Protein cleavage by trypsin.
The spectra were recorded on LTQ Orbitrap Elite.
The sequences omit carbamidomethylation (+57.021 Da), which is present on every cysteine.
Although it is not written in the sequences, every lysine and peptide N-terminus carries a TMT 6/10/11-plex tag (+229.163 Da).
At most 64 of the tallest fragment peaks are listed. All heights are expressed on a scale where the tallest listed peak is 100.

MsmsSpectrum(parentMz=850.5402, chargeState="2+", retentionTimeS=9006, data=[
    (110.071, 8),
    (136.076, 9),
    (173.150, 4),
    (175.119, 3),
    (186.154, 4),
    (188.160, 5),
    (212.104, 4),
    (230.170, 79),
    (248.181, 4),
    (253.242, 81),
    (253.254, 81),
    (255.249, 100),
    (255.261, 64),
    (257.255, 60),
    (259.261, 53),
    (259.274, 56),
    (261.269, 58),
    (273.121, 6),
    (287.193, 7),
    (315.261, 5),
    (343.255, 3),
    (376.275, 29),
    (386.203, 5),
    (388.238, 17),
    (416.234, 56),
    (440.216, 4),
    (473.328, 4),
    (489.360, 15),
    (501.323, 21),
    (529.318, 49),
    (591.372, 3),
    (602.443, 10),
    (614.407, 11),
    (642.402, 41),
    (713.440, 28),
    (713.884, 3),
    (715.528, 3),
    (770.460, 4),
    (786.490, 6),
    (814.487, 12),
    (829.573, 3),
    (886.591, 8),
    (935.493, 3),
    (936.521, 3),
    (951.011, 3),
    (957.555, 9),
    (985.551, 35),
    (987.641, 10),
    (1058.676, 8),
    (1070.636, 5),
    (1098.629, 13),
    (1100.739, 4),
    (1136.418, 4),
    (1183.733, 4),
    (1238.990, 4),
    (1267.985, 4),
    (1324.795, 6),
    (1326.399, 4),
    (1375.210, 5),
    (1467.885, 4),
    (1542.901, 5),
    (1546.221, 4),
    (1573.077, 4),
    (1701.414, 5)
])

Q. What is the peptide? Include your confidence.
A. GELIATGNLLLK - 0.99

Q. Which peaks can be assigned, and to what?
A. 376.275 = y1 +K, 489.360 = y2 +L, 602.443 = y3 +L, 715.528 = y4 +L, 829.573 = y5 +N, 886.591 = y6 +G, 987.641 = y7 +T, 1058.676 = y8 +A, 287.193 = b1 +G, 416.234 = b2 +E, 529.318 = b3 +L, 642.402 = b4 +I, 713.440 = b5 +A, 814.487 = b6 +T, 985.551 = b8 +GN, 1098.629 = b9 +L, 1324.795 = b11 +LL, 388.238 = a2, 501.323 = a3, 614.407 = a4, 786.490 = a6, 957.555 = a8, 1070.636 = a9, 273.121 = internal TGN, 386.203 = internal TGNL, 230.170 = tag ion

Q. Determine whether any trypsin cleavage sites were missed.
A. Count: 0.

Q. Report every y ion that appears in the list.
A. y1, y2, y3, y4, y5, y6, y7 and y8.

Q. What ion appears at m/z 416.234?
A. The signal at m/z 416.234 corresponds to b2, namely the first 2 residues (GE), charge 1+.